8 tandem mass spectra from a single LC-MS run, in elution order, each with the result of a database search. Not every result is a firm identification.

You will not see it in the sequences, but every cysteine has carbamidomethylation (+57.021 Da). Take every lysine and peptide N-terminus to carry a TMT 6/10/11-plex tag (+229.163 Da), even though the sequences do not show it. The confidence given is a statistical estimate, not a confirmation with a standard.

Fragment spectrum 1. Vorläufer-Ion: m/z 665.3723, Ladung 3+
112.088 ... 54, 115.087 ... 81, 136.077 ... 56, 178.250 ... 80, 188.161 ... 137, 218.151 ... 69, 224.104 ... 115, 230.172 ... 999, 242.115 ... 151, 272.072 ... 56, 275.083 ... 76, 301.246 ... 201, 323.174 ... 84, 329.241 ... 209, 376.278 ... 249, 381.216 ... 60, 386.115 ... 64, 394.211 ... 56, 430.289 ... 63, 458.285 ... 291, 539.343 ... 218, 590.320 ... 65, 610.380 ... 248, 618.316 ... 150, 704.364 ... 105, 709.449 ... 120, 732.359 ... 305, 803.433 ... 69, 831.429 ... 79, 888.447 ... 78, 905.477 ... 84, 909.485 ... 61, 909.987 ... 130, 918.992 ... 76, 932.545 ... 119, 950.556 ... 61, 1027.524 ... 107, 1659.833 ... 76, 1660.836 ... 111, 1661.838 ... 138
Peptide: VECNVGRP[+15.9949]QVAYK
P(correct): 75%
Runners-up: none close
Neutral mass: 1993.095 Da
Ions assigned:
112.088 ... 54 (immonium R-NH3), 115.087 ... 81 (?), 136.077 ... 56 (immonium Y), 178.250 ... 80 (?), 188.161 ... 137 (?), 218.151 ... 69 (?), 224.104 ... 115 (?), 230.172 ... 999 (cleaved tag), 242.115 ... 151 (int P[+15.9949]Q), 272.072 ... 56 (?), 275.083 ... 76 (int CN), 301.246 ... 201 (a1), 323.174 ... 84 (?), 329.241 ... 209 (b1), 376.278 ... 249 (y1), 381.216 ... 60 (?), 386.115 ... 64 (?), 394.211 ... 56 (?), 430.289 ... 63 (a2), 458.285 ... 291 (b2), 539.343 ... 218 (y2), 590.320 ... 65 (a3), 610.380 ... 248 (y3), 618.316 ... 150 (b3), 704.364 ... 105 (a4), 709.449 ... 120 (y4), 732.359 ... 305 (b4), 803.433 ... 69 (a5), 831.429 ... 79 (b5), 888.447 ... 78 (b6), 905.477 ... 84 (?), 909.485 ... 61 (?), 909.987 ... 130 (?), 918.992 ... 76 (?), 932.545 ... 119 (?), 950.556 ... 61 (y6), 1027.524 ... 107 (b7-NH3), 1659.833 ... 76 (?), 1660.836 ... 111 (?), 1661.838 ... 138 (?)

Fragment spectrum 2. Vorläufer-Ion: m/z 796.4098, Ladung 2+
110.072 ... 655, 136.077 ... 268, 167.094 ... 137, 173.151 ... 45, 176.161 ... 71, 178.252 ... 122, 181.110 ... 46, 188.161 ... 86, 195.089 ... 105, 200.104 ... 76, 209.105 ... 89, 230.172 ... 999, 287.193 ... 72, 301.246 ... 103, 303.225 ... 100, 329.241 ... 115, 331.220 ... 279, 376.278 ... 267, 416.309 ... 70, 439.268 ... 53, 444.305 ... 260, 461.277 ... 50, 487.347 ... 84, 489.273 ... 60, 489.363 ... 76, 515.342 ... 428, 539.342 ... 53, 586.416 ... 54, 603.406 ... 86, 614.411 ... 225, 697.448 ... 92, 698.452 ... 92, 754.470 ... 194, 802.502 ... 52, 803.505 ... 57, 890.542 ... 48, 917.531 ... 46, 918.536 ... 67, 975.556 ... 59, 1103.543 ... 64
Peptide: VCPSCGYYK
P(correct): 60%
Runners-up: none close
Neutral mass: 1590.805 Da
Ions assigned:
110.072 ... 655 (?), 136.077 ... 268 (immonium Y), 167.094 ... 137 (?), 173.151 ... 45 (?), 176.161 ... 71 (?), 178.252 ... 122 (?), 181.110 ... 46 (?), 188.161 ... 86 (?), 195.089 ... 105 (?), 200.104 ... 76 (?), 209.105 ... 89 (?), 230.172 ... 999 (cleaved tag), 287.193 ... 72 (?), 301.246 ... 103 (a1), 303.225 ... 100 (?), 329.241 ... 115 (b1), 331.220 ... 279 (?), 376.278 ... 267 (y1), 416.309 ... 70 (?), 439.268 ... 53 (?), 444.305 ... 260 (?), 461.277 ... 50 (a2), 487.347 ... 84 (?), 489.273 ... 60 (b2), 489.363 ... 76 (?), 515.342 ... 428 (?), 539.342 ... 53 (y2), 586.416 ... 54 (?), 603.406 ... 86 (?), 614.411 ... 225 (?), 697.448 ... 92 (?), 698.452 ... 92 (?), 754.470 ... 194 (?), 802.502 ... 52 (?), 803.505 ... 57 (?), 890.542 ... 48 (?), 917.531 ... 46 (?), 918.536 ... 67 (?), 975.556 ... 59 (?), 1103.543 ... 64 (y7)

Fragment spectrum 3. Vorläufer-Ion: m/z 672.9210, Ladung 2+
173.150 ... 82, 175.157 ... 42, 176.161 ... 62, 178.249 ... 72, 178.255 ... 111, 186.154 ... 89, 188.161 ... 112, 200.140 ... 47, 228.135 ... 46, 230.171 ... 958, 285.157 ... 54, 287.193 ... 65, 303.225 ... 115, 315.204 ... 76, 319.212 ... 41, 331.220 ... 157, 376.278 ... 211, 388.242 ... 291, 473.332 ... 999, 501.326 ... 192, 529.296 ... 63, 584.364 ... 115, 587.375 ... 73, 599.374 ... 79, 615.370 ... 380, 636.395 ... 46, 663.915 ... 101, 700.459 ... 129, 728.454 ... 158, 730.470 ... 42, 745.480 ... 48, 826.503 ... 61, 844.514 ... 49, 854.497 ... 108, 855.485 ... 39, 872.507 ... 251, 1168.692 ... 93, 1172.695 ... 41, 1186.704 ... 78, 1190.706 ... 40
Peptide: no reliable match
Neutral mass: 1343.827 Da

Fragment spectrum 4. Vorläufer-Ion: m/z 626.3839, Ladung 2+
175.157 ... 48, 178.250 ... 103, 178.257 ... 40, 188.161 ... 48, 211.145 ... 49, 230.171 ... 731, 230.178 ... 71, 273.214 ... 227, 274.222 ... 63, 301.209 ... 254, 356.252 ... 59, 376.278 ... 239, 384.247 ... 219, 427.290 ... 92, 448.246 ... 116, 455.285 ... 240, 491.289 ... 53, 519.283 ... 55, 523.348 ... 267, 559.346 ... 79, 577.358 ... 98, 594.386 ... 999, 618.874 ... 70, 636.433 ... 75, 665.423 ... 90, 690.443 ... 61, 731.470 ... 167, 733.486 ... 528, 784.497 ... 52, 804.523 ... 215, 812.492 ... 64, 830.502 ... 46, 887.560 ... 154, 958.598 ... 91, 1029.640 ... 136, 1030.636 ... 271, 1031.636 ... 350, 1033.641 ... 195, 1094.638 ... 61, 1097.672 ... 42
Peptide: AM[+15.9949]APLFK
P(correct): 99%
Runners-up: none close
PTMs: oxidation on M2
Formula: C53[13C]8H100N10[15N]2O13S
Error: +5.6 ppm
Intensity explained: 66%
Cleavages seen: 6 of 6
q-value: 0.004
Neutral mass: 1250.753 Da
Ions assigned:
175.157 ... 48 (?), 178.250 ... 103 (?), 178.257 ... 40 (?), 188.161 ... 48 (?), 211.145 ... 49 (?), 230.171 ... 731 (cleaved tag), 230.178 ... 71 (?), 273.214 ... 227 (a1), 274.222 ... 63 (?), 301.209 ... 254 (b1), 356.252 ... 59 (?), 376.278 ... 239 (y1), 384.247 ... 219 (b2-CH4SO), 427.290 ... 92 (?), 448.246 ... 116 (b2), 455.285 ... 240 (b3-CH4SO), 491.289 ... 53 (a3), 519.283 ... 55 (b3), 523.348 ... 267 (y2), 559.346 ... 79 (?), 577.358 ... 98 (?), 594.386 ... 999 (precursor-CH4SO++), 618.874 ... 70 (?), 636.433 ... 75 (y3), 665.423 ... 90 (b5-CH4SO), 690.443 ... 61 (?), 731.470 ... 167 (?), 733.486 ... 528 (y4), 784.497 ... 52 (?), 804.523 ... 215 (y5), 812.492 ... 64 (b6-CH4SO), 830.502 ... 46 (?), 887.560 ... 154 (y6-CH4SO), 958.598 ... 91 (?), 1029.640 ... 136 (?), 1030.636 ... 271 (?), 1031.636 ... 350 (?), 1033.641 ... 195 (?), 1094.638 ... 61 (?), 1097.672 ... 42 (?)

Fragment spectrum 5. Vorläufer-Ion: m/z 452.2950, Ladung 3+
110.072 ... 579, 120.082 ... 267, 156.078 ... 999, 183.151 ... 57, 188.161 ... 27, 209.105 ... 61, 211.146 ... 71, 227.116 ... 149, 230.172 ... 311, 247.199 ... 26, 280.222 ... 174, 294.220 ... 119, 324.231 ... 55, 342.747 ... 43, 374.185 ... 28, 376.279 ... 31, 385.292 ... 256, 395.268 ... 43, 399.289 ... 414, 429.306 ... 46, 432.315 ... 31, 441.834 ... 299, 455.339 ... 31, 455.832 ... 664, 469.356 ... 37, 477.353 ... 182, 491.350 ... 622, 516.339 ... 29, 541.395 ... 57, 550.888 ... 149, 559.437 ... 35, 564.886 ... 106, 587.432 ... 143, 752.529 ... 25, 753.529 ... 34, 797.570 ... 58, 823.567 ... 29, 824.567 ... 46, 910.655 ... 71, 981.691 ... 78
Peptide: KPLLAFAH
P(correct): 99%
Runners-up: none close
PTMs: only the fixed ones
Formula: C60[13C]8H109N13[15N]2O13
Error: +6.9 ppm
Intensity explained: 77%
Cleavages seen: 7 of 7
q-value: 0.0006
Neutral mass: 1353.863 Da
Ions assigned:
110.072 ... 579 (immonium H), 120.082 ... 267 (immonium F), 156.078 ... 999 (y1), 183.151 ... 57 (int PL-CO), 188.161 ... 27 (?), 209.105 ... 61 (y2-H2O), 211.146 ... 71 (int PL), 227.116 ... 149 (y2), 230.172 ... 311 (cleaved tag), 247.199 ... 26 (?), 280.222 ... 174 (?), 294.220 ... 119 (b1++), 324.231 ... 55 (int PLL), 342.747 ... 43 (b2++), 374.185 ... 28 (y3), 376.279 ... 31 (?), 385.292 ... 256 (?), 395.268 ... 43 (int PLLA), 399.289 ... 414 (b3++), 429.306 ... 46 (?), 432.315 ... 31 (?), 441.834 ... 299 (?), 455.339 ... 31 (?), 455.832 ... 664 (b4++), 469.356 ... 37 (?), 477.353 ... 182 (?), 491.350 ... 622 (b5++), 516.339 ... 29 (?), 541.395 ... 57 (?), 550.888 ... 149 (?), 559.437 ... 35 (a1), 564.886 ... 106 (b6++), 587.432 ... 143 (b1), 752.529 ... 25 (?), 753.529 ... 34 (?), 797.570 ... 58 (b3), 823.567 ... 29 (?), 824.567 ... 46 (?), 910.655 ... 71 (b4), 981.691 ... 78 (b5)

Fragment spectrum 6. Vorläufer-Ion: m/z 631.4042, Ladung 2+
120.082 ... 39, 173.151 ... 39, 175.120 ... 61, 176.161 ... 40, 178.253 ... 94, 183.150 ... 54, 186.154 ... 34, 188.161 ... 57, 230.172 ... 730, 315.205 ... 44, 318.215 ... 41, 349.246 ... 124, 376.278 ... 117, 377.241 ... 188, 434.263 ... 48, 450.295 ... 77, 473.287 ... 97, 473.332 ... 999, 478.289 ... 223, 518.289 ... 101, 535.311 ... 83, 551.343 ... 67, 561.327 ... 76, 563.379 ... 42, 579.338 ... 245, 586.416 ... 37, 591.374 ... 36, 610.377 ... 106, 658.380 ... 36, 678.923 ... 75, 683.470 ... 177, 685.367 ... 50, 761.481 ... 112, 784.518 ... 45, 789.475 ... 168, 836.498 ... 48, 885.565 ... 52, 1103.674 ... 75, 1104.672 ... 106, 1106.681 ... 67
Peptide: FTTPIPK
P(correct): 99%
Runners-up: none close
PTMs: only the fixed ones
Formula: C55[13C]8H102N10[15N]2O14
Error: +7.2 ppm
Intensity explained: 72%
Cleavages seen: 6 of 6
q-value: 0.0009
Neutral mass: 1260.794 Da
Ions assigned:
120.082 ... 39 (immonium F), 173.151 ... 39 (?), 175.120 ... 61 (?), 176.161 ... 40 (?), 178.253 ... 94 (?), 183.150 ... 54 (?), 186.154 ... 34 (?), 188.161 ... 57 (?), 230.172 ... 730 (cleaved tag), 315.205 ... 44 (?), 318.215 ... 41 (?), 349.246 ... 124 (a1), 376.278 ... 117 (y1), 377.241 ... 188 (b1), 434.263 ... 48 (?), 450.295 ... 77 (a2), 473.287 ... 97 (?), 473.332 ... 999 (y2), 478.289 ... 223 (b2), 518.289 ... 101 (?), 535.311 ... 83 (?), 551.343 ... 67 (a3), 561.327 ... 76 (b3-H2O), 563.379 ... 42 (?), 579.338 ... 245 (b3), 586.416 ... 37 (y3), 591.374 ... 36 (?), 610.377 ... 106 (?), 658.380 ... 36 (b4-H2O), 678.923 ... 75 (?), 683.470 ... 177 (y4), 685.367 ... 50 (?), 761.481 ... 112 (a5), 784.518 ... 45 (y5), 789.475 ... 168 (b5), 836.498 ... 48 (?), 885.565 ... 52 (y6), 1103.674 ... 75 (?), 1104.672 ... 106 (?), 1106.681 ... 67 (?)

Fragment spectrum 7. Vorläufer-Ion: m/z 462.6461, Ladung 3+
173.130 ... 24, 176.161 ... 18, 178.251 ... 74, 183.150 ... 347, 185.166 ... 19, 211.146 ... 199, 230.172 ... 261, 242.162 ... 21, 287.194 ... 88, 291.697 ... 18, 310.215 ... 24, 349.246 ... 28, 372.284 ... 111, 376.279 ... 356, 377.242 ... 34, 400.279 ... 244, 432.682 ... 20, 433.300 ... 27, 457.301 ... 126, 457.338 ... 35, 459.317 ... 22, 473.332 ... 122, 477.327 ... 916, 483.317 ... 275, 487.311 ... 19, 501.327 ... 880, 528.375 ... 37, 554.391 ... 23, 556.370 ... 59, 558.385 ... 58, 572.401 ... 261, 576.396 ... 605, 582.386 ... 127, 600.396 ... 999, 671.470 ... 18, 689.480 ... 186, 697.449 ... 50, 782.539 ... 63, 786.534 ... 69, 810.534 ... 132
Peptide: GLTVPLVTK
P(correct): 99%
Runners-up: none close
PTMs: only the fixed ones
Formula: C59[13C]8H118N12[15N]2O16
Error: +7.6 ppm
Intensity explained: 92%
Cleavages seen: 8 of 8
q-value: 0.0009
Neutral mass: 1384.916 Da
Ions assigned:
173.130 ... 24 (?), 176.161 ... 18 (?), 178.251 ... 74 (?), 183.150 ... 347 (int PL-CO), 185.166 ... 19 (?), 211.146 ... 199 (int PL), 230.172 ... 261 (cleaved tag), 242.162 ... 21 (?), 287.194 ... 88 (b1), 291.697 ... 18 (?), 310.215 ... 24 (int VPL), 349.246 ... 28 (?), 372.284 ... 111 (a2), 376.279 ... 356 (y1), 377.242 ... 34 (?), 400.279 ... 244 (b2), 432.682 ... 20 (?), 433.300 ... 27 (?), 457.301 ... 126 (?), 457.338 ... 35 (?), 459.317 ... 22 (y2-H2O), 473.332 ... 122 (a3), 477.327 ... 916 (y2), 483.317 ... 275 (b3-H2O), 487.311 ... 19 (?), 501.327 ... 880 (b3), 528.375 ... 37 (?), 554.391 ... 23 (?), 556.370 ... 59 (?), 558.385 ... 58 (y3-H2O), 572.401 ... 261 (a4), 576.396 ... 605 (y3), 582.386 ... 127 (b4-H2O), 600.396 ... 999 (b4), 671.470 ... 18 (y4-H2O), 689.480 ... 186 (y4), 697.449 ... 50 (b5), 782.539 ... 63 (a6), 786.534 ... 69 (y5), 810.534 ... 132 (b6)

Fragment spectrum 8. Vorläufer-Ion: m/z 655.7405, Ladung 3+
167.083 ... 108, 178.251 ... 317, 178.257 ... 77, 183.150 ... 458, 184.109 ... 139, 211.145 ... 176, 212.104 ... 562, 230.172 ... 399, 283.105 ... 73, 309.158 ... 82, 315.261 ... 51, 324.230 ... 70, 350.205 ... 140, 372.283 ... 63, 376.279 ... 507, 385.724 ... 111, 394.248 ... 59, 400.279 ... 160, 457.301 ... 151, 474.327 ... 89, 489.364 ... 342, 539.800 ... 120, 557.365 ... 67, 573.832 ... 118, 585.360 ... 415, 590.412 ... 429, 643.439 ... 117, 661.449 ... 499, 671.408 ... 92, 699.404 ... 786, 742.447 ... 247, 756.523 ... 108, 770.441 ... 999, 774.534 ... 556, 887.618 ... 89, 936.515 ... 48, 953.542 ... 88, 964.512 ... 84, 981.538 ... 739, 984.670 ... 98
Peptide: GLGQNAPNPILATLK
P(correct): 99%
Runners-up: none close
PTMs: only the fixed ones
Formula: C83[13C]8H155N21[15N]2O24
Error: +8.8 ppm
Intensity explained: 87%
Cleavages seen: 12 of 14
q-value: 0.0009
Neutral mass: 1964.200 Da
Ions assigned:
167.083 ... 108 (?), 178.251 ... 317 (?), 178.257 ... 77 (?), 183.150 ... 458 (int PI-CO), 184.109 ... 139 (int PN-CO), 211.145 ... 176 (int PI), 212.104 ... 562 (int PN), 230.172 ... 399 (cleaved tag), 283.105 ... 73 (?), 309.158 ... 82 (int PNP), 315.261 ... 51 (?), 324.230 ... 70 (int PIL), 350.205 ... 140 (?), 372.283 ... 63 (a2), 376.279 ... 507 (y1), 385.724 ... 111 (?), 394.248 ... 59 (?), 400.279 ... 160 (b2), 457.301 ... 151 (b3), 474.327 ... 89 (?), 489.364 ... 342 (y2), 539.800 ... 120 (?), 557.365 ... 67 (a4), 573.832 ... 118 (?), 585.360 ... 415 (b4), 590.412 ... 429 (y3), 643.439 ... 117 (y4-H2O), 661.449 ... 499 (y4), 671.408 ... 92 (a5), 699.404 ... 786 (b5), 742.447 ... 247 (a6), 756.523 ... 108 (y5-H2O), 770.441 ... 999 (b6), 774.534 ... 556 (y5), 887.618 ... 89 (y6), 936.515 ... 48 (?), 953.542 ... 88 (a8), 964.512 ... 84 (b8-NH3), 981.538 ... 739 (b8), 984.670 ... 98 (y7)

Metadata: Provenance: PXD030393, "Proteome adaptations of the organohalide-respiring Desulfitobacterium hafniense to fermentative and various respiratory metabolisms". The material is from Desulfitobacterium hafniense DCB-2. Conditions of this sample: strain: DCB-2; material: cells; extract: OFF-Gel peptide fraction; fraction: 12. Enzyme: trypsin. MS instrument: Orbitrap Fusion Lumos | fragmentation: HCD.